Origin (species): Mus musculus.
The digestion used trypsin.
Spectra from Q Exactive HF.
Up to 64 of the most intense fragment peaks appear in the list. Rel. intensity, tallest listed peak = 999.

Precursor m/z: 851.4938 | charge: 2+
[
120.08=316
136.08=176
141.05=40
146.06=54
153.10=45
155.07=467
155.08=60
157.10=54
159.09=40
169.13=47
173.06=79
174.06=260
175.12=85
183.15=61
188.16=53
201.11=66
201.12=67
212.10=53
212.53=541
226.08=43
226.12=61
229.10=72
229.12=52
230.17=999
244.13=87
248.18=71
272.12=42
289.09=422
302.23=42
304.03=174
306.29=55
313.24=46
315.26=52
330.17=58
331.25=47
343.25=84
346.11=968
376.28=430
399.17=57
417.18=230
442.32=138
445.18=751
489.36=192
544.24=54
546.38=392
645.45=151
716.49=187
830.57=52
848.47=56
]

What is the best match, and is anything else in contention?
(ac)-MDGVVTDLIAVGLK(tmt)
Match probability: 90%
Not ruled out: n/a

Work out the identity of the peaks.
| m/z | ion |
|---|---|
| 230.17 | tag ion |
| 346.11 | b3 |
| 445.18 | b4 |
| 376.28 | y1 |
| 289.09 | b2 |
| 546.38 | y3 |
| 174.06 | b1 |
| 417.18 | a4 |
| 489.36 | y2 |
| 716.49 | y5 |
| 645.45 | y4 |
| 173.06 | DG internal |
| 201.12 | VT internal |
| 330.17 | TDL internal |
| 146.06 | a1 |
| 544.24 | b5 |
| 157.10 | GV internal |
| 229.12 | DL internal |
| 272.12 | DGV internal |

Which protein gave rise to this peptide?
Polypyrimidine tract-binding protein 3 (Ptbp3, G3UXA6), residues 1 to 14.

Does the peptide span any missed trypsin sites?
No.